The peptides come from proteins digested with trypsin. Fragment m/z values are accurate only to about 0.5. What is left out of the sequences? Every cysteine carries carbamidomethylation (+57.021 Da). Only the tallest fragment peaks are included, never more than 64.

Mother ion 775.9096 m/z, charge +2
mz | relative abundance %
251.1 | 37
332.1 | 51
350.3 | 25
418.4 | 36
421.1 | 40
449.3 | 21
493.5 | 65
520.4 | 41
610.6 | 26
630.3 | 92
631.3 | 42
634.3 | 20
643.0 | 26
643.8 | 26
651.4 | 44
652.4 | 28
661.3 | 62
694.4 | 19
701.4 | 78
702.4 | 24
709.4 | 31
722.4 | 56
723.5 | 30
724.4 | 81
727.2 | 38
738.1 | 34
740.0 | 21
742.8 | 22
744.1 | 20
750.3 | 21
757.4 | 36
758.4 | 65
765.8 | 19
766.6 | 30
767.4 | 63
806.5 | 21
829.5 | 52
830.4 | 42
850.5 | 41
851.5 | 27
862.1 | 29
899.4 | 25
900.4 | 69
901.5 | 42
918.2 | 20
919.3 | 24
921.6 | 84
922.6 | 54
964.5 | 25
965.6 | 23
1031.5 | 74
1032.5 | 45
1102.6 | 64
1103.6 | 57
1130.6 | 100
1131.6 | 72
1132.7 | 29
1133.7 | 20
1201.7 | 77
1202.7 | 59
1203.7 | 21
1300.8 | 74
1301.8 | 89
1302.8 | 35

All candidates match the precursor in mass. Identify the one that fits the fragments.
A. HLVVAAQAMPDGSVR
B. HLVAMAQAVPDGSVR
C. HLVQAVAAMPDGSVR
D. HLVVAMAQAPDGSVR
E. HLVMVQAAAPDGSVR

D. Count of matched b and y ions: 12 for A, 10 for B, 8 for C, 18 for D and 10 for E.

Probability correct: 0.99
Matched peaks: b2 251.1; b3 350.3; y4 418.4; b4 449.3; b5 520.4; y6 630.3; y6 13C 631.3; b6 651.4; y7 701.4; y7 13C 702.4; b7 722.4; b7 13C 723.5; y8 829.5; b8 850.5; b8 13C 851.5; y9 900.4; y9 13C 901.5; b9 921.6; b9 13C 922.6; y10 1031.5; y10 13C 1032.5; y11 1102.6; b11 1133.7; y12 1201.7; y12 13C 1202.7; y13 1300.8